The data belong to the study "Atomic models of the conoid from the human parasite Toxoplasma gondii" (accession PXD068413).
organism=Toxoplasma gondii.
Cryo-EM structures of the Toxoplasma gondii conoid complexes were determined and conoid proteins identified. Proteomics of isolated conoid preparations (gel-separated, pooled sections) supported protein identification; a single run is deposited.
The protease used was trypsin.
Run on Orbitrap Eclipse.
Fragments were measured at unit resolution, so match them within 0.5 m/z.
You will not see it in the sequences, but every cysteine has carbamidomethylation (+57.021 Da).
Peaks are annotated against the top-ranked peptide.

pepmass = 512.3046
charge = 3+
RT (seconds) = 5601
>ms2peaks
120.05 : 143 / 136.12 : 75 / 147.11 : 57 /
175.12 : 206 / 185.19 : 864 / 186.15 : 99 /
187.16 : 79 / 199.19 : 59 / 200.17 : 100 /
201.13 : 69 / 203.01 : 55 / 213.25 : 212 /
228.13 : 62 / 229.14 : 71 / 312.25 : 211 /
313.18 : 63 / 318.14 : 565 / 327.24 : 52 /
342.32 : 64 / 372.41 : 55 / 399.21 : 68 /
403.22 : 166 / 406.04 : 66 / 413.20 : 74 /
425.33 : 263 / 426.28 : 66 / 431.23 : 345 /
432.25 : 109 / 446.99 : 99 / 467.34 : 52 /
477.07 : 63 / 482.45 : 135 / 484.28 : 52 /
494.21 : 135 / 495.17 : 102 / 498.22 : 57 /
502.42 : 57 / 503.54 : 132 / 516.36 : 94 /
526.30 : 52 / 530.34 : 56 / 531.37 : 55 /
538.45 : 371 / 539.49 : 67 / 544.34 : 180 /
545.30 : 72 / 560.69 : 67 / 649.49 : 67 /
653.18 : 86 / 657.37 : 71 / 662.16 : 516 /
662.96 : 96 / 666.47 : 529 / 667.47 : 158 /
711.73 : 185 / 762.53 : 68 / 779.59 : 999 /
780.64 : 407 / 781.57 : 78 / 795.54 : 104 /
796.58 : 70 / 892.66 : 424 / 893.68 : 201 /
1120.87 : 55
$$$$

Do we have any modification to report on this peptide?
Modifications to report: none.

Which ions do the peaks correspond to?
175.12 (y1 +R), 312.25 (y2 +H), 425.33 (y3 +L), 538.45 (y4 +L), 666.47 (y5 +Q), 779.59 (y6 +L), 892.66 (y7 +I), 446.99 (y7++), 503.54 (y8++ +L), 1120.87 (y9 +D), 662.16 (y11++ +SD), 711.73 (y12++ +V), 213.25 (b2 +LV), 530.34 (b5 +SDD), 649.49 (y5-NH3), 762.53 (y6-NH3), 653.18 (y11-H2O++), 185.19 (a2), 539.49 (y4 isotope), 667.47 (y5 isotope), 780.64 (y6 isotope), 893.68 (y7 isotope)

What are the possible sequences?
LVSDDLILQLLHR [0.99]

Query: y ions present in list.
y1, y2, y3, y4, y5, y6, y7, y8, y9, y11 and y12.

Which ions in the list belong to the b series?
b2 and b5.

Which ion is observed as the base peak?
At m/z 779.59: y6, corresponding to the last 6 residues (LQLLHR), charge 1+.